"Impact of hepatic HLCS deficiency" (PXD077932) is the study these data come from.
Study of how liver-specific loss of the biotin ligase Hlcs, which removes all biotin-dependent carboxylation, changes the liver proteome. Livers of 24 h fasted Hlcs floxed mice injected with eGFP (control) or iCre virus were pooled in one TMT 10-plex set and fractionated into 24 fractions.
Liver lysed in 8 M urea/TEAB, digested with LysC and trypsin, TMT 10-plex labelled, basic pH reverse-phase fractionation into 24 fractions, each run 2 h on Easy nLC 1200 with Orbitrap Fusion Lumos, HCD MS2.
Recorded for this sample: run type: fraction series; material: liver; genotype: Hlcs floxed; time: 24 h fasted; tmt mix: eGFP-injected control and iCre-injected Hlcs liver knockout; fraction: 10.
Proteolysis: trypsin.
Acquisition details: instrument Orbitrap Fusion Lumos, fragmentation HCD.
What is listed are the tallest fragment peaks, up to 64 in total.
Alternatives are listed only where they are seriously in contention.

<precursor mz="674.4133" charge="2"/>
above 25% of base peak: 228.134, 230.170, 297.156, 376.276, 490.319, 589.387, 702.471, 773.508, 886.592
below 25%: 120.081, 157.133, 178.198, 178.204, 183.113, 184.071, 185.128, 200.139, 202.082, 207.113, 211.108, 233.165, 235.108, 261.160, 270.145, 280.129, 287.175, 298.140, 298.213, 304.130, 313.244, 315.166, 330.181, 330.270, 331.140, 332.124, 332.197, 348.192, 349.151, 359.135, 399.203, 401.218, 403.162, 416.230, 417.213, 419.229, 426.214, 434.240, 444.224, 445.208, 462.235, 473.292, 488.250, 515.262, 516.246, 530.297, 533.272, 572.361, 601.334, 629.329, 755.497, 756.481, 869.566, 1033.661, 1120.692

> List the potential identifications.
LNSFIALVNK(+229.16)
Assignment confidence: confident

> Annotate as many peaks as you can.
- 120.081: F immonium
- 157.133: internal IA-CO
- 184.071: internal NS-H2O
- 185.128: internal IA
- 200.139: a2
- 202.082: internal NS
- 207.113: internal SF-CO
- 211.108: b2-NH3
- 228.134: b2
- 230.170: cleaved tag
- 233.165: internal FI-CO
- 235.108: internal SF
- 261.160: internal FI
- 287.175: a3
- 297.156: b3-H2O
- 298.140: b3-NH3
- 298.213: internal IAL
- 315.166: b3
- 330.181: internal SFI-H2O
- 331.140: internal NSF-H2O
- 332.197: internal FIA
- 348.192: internal SFI
- 349.151: internal NSF
- 376.276: y1
- 419.229: internal SFIA
- 434.240: a4
- 444.224: b4-H2O
- 445.208: b4-NH3
- 462.235: b4
- 473.292: y2-NH3
- 490.319: y2
- 572.361: y3-NH3
- 589.387: y3
- 629.329: b6-NH3
- 702.471: y4
- 756.481: y5-NH3
- 773.508: y5
- 869.566: y6-NH3
- 886.592: y6
- 1033.661: y7
- 1120.692: y8

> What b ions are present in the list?
b2, b3 and b4.